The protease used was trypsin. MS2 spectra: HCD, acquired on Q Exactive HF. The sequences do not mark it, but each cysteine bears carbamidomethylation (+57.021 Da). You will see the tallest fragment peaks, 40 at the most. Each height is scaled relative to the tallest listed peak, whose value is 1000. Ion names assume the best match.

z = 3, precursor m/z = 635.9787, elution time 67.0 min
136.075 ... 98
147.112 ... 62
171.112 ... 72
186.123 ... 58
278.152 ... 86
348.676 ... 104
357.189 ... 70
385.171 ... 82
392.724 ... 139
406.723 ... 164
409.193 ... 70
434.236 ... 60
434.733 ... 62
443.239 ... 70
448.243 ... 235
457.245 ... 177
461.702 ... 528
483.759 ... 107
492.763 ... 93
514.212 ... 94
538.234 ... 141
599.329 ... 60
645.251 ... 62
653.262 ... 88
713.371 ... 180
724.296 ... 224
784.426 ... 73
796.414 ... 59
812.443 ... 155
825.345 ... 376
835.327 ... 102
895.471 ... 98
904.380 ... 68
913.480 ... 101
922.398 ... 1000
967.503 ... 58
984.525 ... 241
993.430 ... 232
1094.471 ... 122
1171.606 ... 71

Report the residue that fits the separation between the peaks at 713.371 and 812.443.
The observed gap, 99.072, agrees with the residue mass of valine (V), 99.068.

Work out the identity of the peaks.
136.075 Imm-Y, 147.112 y1, 186.123 b2, 278.152 y2, 348.676 b6-NH3++, 357.189 b6++, 385.171 int. PTAD, 406.723 b7++, 409.193 y3, 448.243 b8-H2O++, 457.245 b8++, 461.702 y8++, 483.759 b9-H2O++, 492.763 b9++, 514.212 int. PTADE, 538.234 y4, 599.329 b5, 645.251 int. PTADEM, 653.262 y5, 713.371 b6, 724.296 y6, 812.443 b7, 825.345 y7, 895.471 b8-H2O, 904.380 y8-H2O, 913.480 b8, 922.398 y8, 967.503 b9-NH3, 984.525 b9, 993.430 y9

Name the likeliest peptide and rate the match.
1) KGHYLNVTAPTADEMMK | 99%

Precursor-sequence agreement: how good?
From the calculated m/z, 635.9781, an error of +1.0 ppm follows.

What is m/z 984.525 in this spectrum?
The ion b9 gives the peak at m/z 984.525; it corresponds to the first 9 residues (KGHYLNVTA), charge 1+.

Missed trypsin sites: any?
The number of missed sites is 1: after K1.